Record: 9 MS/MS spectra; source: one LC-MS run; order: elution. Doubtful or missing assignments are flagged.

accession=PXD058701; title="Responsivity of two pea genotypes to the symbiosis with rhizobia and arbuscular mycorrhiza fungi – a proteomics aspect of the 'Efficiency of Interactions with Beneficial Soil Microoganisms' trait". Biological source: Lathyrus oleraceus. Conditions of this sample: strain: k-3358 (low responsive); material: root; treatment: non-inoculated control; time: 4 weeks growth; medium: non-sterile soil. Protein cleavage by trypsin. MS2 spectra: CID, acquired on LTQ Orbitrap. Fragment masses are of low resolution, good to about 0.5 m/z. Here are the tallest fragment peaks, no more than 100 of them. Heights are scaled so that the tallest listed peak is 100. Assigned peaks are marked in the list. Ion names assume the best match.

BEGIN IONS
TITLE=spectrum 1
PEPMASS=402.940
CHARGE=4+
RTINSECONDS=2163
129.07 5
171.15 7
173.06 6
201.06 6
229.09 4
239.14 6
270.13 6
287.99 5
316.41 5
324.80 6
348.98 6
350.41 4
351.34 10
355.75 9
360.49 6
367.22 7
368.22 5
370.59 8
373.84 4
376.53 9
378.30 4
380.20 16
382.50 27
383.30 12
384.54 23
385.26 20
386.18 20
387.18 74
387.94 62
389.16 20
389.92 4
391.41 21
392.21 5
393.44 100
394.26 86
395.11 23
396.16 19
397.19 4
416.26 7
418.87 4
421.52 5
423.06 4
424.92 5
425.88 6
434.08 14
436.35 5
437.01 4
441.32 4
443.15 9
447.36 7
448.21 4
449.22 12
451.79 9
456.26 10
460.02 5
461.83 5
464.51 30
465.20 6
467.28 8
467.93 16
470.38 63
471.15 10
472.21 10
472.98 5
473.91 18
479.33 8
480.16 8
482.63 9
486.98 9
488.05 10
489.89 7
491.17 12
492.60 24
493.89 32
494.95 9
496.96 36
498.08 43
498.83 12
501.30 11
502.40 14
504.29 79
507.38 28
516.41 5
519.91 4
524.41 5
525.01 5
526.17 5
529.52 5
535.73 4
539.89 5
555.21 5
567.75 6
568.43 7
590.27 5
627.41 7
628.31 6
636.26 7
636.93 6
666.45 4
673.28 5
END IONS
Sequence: unidentified

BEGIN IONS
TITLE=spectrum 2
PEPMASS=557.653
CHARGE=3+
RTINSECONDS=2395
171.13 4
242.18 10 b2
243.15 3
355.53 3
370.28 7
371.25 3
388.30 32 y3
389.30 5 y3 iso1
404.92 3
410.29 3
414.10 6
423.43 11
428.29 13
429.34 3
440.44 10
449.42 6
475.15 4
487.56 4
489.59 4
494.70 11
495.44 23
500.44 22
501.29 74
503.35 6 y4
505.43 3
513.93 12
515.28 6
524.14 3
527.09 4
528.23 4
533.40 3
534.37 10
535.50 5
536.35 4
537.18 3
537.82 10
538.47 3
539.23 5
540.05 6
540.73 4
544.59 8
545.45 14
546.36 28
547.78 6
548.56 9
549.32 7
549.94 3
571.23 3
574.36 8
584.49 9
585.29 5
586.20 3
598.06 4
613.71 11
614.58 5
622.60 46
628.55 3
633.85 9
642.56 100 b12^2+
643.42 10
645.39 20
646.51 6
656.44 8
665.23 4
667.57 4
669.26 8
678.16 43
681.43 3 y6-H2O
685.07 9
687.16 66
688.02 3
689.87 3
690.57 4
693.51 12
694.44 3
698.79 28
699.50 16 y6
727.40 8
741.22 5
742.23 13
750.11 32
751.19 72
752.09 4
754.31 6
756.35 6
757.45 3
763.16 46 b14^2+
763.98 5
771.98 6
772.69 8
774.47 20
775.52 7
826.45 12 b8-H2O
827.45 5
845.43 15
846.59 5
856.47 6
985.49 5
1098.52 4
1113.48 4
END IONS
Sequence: LKSLNSNSKPVDQIK
Assignment confidence: 90%

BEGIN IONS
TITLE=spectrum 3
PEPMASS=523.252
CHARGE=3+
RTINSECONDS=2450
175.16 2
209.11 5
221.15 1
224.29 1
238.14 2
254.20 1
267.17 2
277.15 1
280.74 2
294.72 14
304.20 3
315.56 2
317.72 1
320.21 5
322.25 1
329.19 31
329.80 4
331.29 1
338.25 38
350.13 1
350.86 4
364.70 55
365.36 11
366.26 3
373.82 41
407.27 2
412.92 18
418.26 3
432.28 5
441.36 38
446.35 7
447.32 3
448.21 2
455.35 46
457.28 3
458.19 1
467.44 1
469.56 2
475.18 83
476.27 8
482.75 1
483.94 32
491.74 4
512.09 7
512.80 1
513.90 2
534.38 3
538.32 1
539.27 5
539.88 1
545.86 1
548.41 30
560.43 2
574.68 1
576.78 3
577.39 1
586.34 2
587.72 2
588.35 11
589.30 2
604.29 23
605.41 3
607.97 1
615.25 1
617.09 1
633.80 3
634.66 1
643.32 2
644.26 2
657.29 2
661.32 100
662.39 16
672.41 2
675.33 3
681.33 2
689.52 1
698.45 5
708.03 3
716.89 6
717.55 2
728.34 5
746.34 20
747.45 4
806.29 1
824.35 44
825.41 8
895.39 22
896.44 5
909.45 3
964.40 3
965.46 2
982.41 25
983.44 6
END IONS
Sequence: no confident match

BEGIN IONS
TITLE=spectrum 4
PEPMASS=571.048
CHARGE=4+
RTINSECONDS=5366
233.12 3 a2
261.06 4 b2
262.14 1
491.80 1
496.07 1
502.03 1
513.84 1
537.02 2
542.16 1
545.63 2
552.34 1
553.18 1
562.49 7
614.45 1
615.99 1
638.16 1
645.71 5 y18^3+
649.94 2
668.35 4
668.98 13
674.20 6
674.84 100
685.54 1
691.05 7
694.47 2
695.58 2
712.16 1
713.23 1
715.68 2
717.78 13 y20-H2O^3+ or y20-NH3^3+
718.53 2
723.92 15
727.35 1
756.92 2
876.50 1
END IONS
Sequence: IFSAEKSETGEILYGLTHASK
Assignment confidence: 75%

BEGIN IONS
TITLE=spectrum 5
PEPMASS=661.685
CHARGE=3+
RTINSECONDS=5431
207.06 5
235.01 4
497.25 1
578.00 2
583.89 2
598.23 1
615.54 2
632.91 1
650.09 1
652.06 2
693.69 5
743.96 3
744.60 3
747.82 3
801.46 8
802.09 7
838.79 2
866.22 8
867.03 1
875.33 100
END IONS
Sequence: no peptide assigned

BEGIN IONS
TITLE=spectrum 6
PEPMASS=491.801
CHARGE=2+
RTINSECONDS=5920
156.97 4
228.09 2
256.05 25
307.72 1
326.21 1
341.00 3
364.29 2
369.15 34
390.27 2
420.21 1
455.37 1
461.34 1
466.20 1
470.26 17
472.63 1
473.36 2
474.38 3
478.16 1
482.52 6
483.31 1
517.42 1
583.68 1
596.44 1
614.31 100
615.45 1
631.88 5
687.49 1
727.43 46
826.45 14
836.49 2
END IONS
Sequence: no peptide assigned

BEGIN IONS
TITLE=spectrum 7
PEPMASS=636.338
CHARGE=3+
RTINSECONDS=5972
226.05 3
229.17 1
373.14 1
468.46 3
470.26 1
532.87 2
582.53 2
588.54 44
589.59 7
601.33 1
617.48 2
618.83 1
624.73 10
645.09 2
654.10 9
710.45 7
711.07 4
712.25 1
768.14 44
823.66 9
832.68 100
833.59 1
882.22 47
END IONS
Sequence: none found

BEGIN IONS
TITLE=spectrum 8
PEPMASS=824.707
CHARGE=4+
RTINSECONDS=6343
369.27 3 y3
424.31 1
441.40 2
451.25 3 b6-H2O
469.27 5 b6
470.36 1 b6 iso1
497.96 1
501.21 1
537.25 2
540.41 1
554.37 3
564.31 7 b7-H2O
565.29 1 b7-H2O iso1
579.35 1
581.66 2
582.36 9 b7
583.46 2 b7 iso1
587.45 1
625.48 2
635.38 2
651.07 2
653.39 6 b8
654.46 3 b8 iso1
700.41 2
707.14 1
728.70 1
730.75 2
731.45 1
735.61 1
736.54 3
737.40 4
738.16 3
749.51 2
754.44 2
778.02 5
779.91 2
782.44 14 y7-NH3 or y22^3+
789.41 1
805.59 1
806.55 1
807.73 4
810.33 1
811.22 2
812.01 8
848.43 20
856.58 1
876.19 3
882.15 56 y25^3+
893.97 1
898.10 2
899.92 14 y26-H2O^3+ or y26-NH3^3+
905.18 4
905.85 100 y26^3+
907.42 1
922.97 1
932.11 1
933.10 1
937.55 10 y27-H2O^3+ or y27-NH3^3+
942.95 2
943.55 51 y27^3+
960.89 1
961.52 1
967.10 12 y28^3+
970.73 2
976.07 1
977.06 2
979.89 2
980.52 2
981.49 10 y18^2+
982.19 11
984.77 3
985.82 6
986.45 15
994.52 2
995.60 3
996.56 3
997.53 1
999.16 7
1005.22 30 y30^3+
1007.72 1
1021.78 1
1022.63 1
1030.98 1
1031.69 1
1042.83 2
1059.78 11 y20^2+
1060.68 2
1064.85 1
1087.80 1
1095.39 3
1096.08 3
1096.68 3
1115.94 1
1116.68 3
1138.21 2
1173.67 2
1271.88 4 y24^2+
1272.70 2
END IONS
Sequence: GLLGGAIATPTLLGVPLGHNASYHEGVIFAPPR
Assignment confidence: 50%
Alternative assignments: GLLGGAIATPTLLGVPLGHNASYHEGVLFAPPR (50%)
The I/L forms fit the peaks equally well.

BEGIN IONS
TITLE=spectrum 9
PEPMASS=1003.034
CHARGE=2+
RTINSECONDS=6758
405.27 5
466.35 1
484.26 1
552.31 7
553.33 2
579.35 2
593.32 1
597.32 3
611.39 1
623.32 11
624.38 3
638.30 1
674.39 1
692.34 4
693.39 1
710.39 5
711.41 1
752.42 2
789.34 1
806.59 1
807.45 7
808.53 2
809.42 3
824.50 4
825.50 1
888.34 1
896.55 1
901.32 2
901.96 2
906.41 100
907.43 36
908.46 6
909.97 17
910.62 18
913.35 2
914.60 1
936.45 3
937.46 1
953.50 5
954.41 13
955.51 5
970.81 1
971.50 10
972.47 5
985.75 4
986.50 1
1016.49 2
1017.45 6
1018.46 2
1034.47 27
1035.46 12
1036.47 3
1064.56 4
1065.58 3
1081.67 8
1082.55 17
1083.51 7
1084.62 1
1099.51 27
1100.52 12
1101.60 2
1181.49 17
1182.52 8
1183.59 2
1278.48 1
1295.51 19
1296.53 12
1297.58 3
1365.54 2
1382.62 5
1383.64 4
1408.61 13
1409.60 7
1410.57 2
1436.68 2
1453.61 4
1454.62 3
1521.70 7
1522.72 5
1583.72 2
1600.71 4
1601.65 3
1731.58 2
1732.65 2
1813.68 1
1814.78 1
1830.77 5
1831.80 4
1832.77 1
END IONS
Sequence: not identified